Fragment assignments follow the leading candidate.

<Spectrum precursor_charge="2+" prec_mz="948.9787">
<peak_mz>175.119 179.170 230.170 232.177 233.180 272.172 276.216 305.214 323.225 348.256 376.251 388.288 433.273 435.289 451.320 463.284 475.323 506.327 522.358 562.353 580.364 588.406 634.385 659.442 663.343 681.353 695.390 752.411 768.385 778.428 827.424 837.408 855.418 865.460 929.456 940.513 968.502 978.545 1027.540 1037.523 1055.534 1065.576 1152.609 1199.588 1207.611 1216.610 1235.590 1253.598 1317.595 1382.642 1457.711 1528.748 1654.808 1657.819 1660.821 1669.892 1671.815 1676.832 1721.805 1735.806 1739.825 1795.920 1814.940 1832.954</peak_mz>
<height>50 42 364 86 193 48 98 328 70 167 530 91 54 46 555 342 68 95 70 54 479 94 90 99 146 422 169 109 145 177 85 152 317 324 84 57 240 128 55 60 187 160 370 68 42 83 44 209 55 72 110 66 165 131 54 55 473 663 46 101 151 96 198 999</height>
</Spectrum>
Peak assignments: y1+ = 451.320; y2+ = 580.364; y3+ = 695.390; y5+ = 929.456; y8+ = 1216.610; b1+ = 376.251; b2+ = 463.284; b3+ = 681.353; b4+ = 768.385; b5+ = 855.418; b6+ = 968.502; b7+ = 1055.534; b9+ = 1317.595; y2-H2O+ = 562.353; y4-CH4SO+ = 778.428; y5-CH4SO+ = 865.460; y6-CH4SO+ = 978.545; y7-CH4SO+ = 1065.576; y8-CH4SO+ = 1152.609; y8-NH3+ = 1199.588; y10-CH4SO+ = 1457.711; b3-H2O+ = 663.343; b5-H2O+ = 837.408; b7-H2O+ = 1037.523; b9-CH4SO+ = 1253.598; b10-CH4SO+ = 1382.642; a1+ = 348.256; a2+ = 435.289; a5+ = 827.424; a6+ = 940.513; a7+ = 1027.540; whole tag = 305.214
Candidate peptides:
  (+304.21)-ASW(+31.99)SSLSM(+15.99)DEK(+304.21) (confidence 90%)
Molecular formula: C68[13C]14H131N15[15N]4O29S
Explained intensity: 56%
Backbone bonds with an ion: 10 of 10
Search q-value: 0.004
From protein: Cytochrome c oxidase subunit 4 isoform 1, mitochondrial (COX4I1, P13073)
Residues: 68-78
Species: Homo sapiens
Measured neutral mass: 1895.943 Da
Stretches of unproven order: none

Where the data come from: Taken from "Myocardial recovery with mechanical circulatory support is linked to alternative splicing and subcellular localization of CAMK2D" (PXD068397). The sample originates from Homo sapiens. The protein sample was treated with trypsin for digestion. The instrument was Q Exactive HF-X. Fragment peaks have been charge-reduced to 1+ wherever their charge could be determined.